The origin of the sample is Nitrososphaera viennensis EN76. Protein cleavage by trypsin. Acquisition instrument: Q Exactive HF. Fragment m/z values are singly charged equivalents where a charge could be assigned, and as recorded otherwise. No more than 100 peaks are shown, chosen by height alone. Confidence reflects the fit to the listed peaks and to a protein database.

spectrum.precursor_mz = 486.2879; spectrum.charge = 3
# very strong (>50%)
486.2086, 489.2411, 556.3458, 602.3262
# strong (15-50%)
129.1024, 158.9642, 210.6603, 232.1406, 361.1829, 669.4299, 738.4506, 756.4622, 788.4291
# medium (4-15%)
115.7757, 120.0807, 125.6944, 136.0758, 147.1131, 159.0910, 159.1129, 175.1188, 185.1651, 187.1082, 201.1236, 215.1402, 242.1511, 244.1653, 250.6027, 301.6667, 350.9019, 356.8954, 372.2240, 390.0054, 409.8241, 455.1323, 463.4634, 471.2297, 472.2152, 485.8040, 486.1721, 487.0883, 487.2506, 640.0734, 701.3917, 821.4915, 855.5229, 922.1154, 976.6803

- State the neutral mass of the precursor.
  1455.842 Da, obtained as 3 × (m/z − 1.00728).

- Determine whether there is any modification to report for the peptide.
  None.

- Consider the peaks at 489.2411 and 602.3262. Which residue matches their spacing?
  The gap amounts to 113.0851; the matching residue is leucine or isoleucine (L/I) at residue mass 113.0841.

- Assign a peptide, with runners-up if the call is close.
  KQVSLLSVLQEGR [0.99]

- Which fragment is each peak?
  602.3262 -> y5; 489.2411 -> y4; 556.3458 -> b5; 756.4622 -> b7; 738.4506 -> b7-18; 361.1829 -> y3; 788.4291 -> y7; 669.4299 -> b6; 232.1406 -> y2; 701.3917 -> y6; 159.1129 -> internal VS-28; 472.2152 -> y4-17; 120.0807 -> b2-18^2+; 855.5229 -> b8; 471.2297 -> y4-18; 175.1188 -> y1; 201.1236 -> internal SL; 301.6667 -> y5^2+; 187.1082 -> internal VS; 242.1511 -> internal LQ

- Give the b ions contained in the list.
  b5, b6, b7 and b8.

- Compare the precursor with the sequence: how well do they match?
  With a calculated m/z of 486.2876, the error comes to +0.6 ppm.

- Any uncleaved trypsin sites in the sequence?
  Missed cleavages: 1; C-terminal to K1.